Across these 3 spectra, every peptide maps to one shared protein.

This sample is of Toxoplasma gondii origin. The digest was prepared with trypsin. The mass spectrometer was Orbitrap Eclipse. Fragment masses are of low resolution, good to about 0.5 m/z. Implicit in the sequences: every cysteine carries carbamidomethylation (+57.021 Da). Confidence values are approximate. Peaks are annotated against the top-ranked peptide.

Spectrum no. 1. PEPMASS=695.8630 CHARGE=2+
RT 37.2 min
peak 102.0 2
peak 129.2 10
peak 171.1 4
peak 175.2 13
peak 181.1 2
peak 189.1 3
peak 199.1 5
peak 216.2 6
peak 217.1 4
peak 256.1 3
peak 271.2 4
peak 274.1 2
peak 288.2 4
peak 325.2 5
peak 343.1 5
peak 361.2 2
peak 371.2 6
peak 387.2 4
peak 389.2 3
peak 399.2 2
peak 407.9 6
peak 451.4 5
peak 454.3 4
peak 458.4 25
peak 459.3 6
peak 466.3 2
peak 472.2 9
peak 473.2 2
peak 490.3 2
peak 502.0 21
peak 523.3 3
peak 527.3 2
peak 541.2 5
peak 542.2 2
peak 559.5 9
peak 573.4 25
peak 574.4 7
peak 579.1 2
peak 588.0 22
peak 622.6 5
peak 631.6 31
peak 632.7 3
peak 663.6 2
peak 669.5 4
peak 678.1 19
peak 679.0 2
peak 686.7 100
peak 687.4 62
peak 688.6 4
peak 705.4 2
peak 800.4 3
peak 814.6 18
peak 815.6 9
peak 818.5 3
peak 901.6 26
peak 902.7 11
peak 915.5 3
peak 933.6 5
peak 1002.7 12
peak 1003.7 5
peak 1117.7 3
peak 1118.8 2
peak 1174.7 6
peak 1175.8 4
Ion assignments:
175.2 y1
288.2 y2
387.2 y3
458.4 y4
573.4 y5
814.6 y7
407.9 y7^2+
901.6 y8
451.4 y8^2+
1002.7 y9
502.0 y9^2+
1117.7 y10
559.5 y10^2+
1174.7 y11
588.0 y11^2+
631.6 y12^2+
217.1 b2
274.1 b3
389.2 b4
490.3 b5
705.4 b7
818.5 b8
933.6 b9
271.2 y2-NH3
669.5 y6-NH3
199.1 b2-H2O
256.1 b3-H2O
371.2 b4-H2O
472.2 b5-H2O
800.4 b8-H2O
915.5 b9-H2O
102.0 a1
189.1 a2
361.2 a4
686.7 prec-H2O^2+
459.3 y4 isotope
574.4 y5 isotope
815.6 y7 isotope
902.7 y8 isotope
1003.7 y9 isotope
1175.8 y11 isotope
Candidate peptides:
1. ESGDTSKLDAVLR (very high, 99%)

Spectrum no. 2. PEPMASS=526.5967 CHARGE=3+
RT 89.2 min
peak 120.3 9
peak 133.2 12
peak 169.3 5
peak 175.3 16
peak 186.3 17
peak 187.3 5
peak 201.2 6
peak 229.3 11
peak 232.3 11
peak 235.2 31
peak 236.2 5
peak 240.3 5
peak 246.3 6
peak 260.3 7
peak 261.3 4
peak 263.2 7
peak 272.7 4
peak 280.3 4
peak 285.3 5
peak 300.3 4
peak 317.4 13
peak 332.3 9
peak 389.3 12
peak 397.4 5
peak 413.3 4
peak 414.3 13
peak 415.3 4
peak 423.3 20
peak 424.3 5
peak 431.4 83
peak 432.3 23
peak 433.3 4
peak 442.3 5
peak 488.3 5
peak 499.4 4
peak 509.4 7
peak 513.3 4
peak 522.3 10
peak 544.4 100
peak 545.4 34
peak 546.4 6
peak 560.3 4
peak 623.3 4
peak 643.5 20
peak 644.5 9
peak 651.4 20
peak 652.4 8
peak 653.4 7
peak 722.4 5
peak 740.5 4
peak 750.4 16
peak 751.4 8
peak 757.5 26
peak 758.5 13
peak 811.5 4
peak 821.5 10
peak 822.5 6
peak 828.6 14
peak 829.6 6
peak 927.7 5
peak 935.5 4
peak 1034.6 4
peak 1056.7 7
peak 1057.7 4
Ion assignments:
175.3 y1
246.3 y2
317.4 y3
431.4 y4
544.4 y5
643.5 y6
757.5 y7
828.6 y8
927.7 y9
1056.7 y10
263.2 b2
423.3 b3
522.3 b4
651.4 b5
750.4 b6
821.5 b7
935.5 b8
1034.6 b9
229.3 y2-NH3
300.3 y3-NH3
413.3 y4-H2O
414.3 y4-NH3
740.5 y7-NH3
811.5 y8-NH3
235.2 a2
722.4 a6
120.3 immonium F
415.3 y4-NH3 isotope
424.3 b3 isotope
432.3 y4 isotope
545.4 y5 isotope
644.5 y6 isotope
652.4 b5 isotope
751.4 b6 isotope
758.5 y7 isotope
822.5 b7 isotope
829.6 y8 isotope
1057.7 y10 isotope
Candidate peptides:
1. DFCVEVANVLNAAR (very high, 99%)

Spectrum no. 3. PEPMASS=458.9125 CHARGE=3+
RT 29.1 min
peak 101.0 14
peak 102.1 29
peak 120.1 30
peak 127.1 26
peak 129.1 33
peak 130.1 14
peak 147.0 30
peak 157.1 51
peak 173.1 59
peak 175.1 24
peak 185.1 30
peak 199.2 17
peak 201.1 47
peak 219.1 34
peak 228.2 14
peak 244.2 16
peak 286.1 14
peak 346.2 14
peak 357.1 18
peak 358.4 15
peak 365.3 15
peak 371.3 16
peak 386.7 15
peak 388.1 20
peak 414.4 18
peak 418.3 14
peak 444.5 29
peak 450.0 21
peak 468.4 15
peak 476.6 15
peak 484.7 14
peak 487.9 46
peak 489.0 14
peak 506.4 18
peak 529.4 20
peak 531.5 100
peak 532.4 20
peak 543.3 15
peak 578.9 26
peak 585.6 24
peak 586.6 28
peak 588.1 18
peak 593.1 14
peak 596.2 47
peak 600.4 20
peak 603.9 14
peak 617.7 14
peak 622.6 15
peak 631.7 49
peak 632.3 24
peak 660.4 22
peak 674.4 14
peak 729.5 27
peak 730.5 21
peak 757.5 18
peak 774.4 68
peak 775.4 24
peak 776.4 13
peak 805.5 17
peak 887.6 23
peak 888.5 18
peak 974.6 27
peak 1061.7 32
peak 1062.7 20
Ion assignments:
147.0 y1
418.3 y3
660.4 y5
774.4 y6
388.1 y6^2+
887.6 y7
444.5 y7^2+
974.6 y8
487.9 y8^2+
1061.7 y9
596.2 y10^2+
631.7 y11^2+
185.1 b2
358.4 b7^2+
129.1 y1-H2O
244.2 y2-H2O
157.1 a2
286.1 a3
531.5 y4 or y9^2+
775.4 y6 isotope
1062.7 y9 isotope
Candidate peptides:
1. IAESSLNELRDK (very high, 99%)

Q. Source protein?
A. Uncharacterized protein (TGME49_308860, A0A125YYN9).

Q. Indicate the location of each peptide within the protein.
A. IAESSLNELRDK (335-346), ESGDTSKLDAVLR (359-371), DFCVEVANVLNAAR (372-385).

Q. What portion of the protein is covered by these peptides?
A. 39 of 654 residues (6%).